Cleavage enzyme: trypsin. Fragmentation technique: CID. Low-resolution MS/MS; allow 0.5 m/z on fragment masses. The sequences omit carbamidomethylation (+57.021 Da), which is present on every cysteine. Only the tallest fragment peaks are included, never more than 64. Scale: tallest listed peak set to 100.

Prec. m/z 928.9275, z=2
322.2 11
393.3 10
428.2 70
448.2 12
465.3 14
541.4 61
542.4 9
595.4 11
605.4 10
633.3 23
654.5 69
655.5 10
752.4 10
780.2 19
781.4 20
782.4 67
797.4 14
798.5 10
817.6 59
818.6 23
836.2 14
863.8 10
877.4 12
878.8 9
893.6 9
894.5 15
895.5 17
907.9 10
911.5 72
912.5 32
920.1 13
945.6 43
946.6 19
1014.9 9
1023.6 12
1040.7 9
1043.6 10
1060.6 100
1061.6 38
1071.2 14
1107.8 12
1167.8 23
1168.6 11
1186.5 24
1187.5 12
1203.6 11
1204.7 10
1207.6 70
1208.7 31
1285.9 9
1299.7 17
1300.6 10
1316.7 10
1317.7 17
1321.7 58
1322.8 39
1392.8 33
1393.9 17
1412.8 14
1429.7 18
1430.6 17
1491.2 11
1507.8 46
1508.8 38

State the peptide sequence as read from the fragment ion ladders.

The precursor, m/z 928.9275 with charge state 2+, has neutral mass 1855.840 Da.

y series, reading in from the C-terminus, initial value water plus a proton (19.018):
y ion 428.2: +409.2 = an unassigned stretch
y ion 541.4: +113.2 = L/I
y ion 654.5: +113.1 = L/I
y ion 817.6: +163.1 = Y
y ion 945.6: +128.0 = K/Q
y ion 1060.6: +115.0 = D
y ion 1207.6: +147.0 = F
y ion 1321.7: +114.1 = N
y ion 1392.8: +71.1 = A
y ion 1507.8: +115.0 = D
The gap from the last y ion to the whole peptide (MH+) is 349.0, which corresponds to a gap that fits W + Y (order open)

For the b series, read from the N-terminus and start from a proton (1.007):
b ion 465.3: +464.3 = an unassigned stretch
b ion 797.4: +332.1 = an unassigned stretch
b ion 1203.6: +406.2 = an unassigned stretch
b ion 1316.7: +113.1 = L/I
b ion 1429.7: +113.0 = L/I
MH+ minus water minus the last b ion: 409.1 = an unassigned stretch

What the steps support is <349.0>DANFD(K/Q)YLL<409.2>; they leave the rest open. L = Leu or Ile.

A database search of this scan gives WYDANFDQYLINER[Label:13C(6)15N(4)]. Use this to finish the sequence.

349.0 Da is WY, whose residues add up to 349.143.
409.2 Da is NER[Label:13C(6)15N(4)], whose residues add up to 409.195.
Total: 1855.840 Da calculated, 1855.840 Da from the precursor.

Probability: 99%
Assignments:
y8	1060.6
y9	1207.6
y3	428.2
y5	654.5
y4	541.4
y6	817.6
y10	1321.7
y12	1507.8
y7	945.6
y10 iso1	1322.8
y12 iso1	1508.8
y8 iso1	1061.6
y11	1392.8
y9 iso1	1208.7
b9-NH3	1186.5
y6 iso1	818.6
b5-NH3	633.3
y7 iso1	946.6
b11	1429.7
y11 iso1	1393.9
b11 iso1	1430.6
b7-NH3	895.5
b10-NH3	1299.7
b7-H2O	894.5
y13(2+)	836.2
b11-NH3	1412.8
b3	465.3
b6	797.4
parent-H2O(2+)	920.1
b8-NH3	1023.6
b9-NH3 iso1	1187.5
b9	1203.6
a2	322.2
b10	1316.7
b9 iso1	1204.7
b10-NH3 iso1	1300.6
y8-NH3	1043.6
y5 iso1	655.5
y4 iso1	542.4